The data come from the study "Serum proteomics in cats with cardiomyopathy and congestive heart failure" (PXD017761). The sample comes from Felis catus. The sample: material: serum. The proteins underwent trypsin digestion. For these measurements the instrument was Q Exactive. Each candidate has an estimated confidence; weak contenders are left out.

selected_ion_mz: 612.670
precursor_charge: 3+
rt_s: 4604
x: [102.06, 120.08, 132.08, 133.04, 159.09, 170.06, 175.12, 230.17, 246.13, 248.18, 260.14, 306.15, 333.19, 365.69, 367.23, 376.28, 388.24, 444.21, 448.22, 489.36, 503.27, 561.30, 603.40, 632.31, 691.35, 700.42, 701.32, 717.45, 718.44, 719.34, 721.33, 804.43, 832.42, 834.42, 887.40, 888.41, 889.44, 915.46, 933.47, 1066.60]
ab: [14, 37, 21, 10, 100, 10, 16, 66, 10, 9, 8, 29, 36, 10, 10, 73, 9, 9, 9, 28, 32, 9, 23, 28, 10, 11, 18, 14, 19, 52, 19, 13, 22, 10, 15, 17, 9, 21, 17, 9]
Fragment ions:
mz,ion
102.06,immonium E
159.09,immonium W
230.17,tag ion
376.28,y1
388.24,b2
489.36,y2
503.27,b3
603.40,y3
632.31,b4
691.35,a5
700.42,y4-NH3
717.45,y4
719.34,b5
804.43,a6
832.42,b6
915.46,b7-H2O
933.47,b7
Top hit: [+229.1629]-SADESLTWNNLK[+229.1629] 0.99
Modified residues: a TMT 6/10/11-plex tag on the N-terminus and a TMT 6/10/11-plex tag on K12 | Calculated mass: 1834.9831 Da | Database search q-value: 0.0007 | Protein match: Serotransferrin (TF, A0ABI7XZV6) | Location: 460-471